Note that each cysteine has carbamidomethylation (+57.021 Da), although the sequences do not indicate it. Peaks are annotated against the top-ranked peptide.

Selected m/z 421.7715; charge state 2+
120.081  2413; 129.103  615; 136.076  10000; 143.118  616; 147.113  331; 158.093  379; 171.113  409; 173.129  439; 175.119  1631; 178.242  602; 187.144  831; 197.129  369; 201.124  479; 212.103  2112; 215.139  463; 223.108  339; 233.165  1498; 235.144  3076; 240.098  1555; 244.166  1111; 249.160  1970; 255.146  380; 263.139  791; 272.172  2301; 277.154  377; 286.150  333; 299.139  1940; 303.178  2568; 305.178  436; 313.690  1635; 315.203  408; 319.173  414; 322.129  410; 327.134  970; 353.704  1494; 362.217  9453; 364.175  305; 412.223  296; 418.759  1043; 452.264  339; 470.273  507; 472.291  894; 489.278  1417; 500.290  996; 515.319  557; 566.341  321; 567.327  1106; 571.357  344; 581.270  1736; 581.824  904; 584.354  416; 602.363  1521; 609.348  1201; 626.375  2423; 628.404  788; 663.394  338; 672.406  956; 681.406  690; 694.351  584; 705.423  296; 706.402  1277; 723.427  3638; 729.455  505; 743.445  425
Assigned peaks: y1 at 147.11, y2 at 244.17, y3 at 315.20, y5 at 515.32, y6 at 628.40, y7 at 729.46, b2 at 215.14, y1-H2O at 129.10, y5-H2O²⁺ at 249.16, b2-H2O at 197.13, a2 at 187.14
ID: LTITVAPK (confidence 90%)
Molecular formula: C39H71N9O11
Theoretical neutral mass: 841.5273 Da
Error: +1.4 ppm
Share of listed intensity explained: 10%
Backbone bonds with an ion: 6 of 7
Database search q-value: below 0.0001
Measured neutral mass: 841.528 Da
Likely also present: VATVSLPR, 2+, precursor 421.76. Ions: b2 at 171.11, y1 at 175.12, y2 at 272.17, y4 at 472.29, y5 at 571.36, y6 at 672.41, y7 at 743.45

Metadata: The origin of the sample is Moorella thermoacetica ATCC 39073. Sample details: strain: ATCC 39073. Cleaved with trypsin. Instrument and fragmentation method: Orbitrap Fusion Lumos, HCD.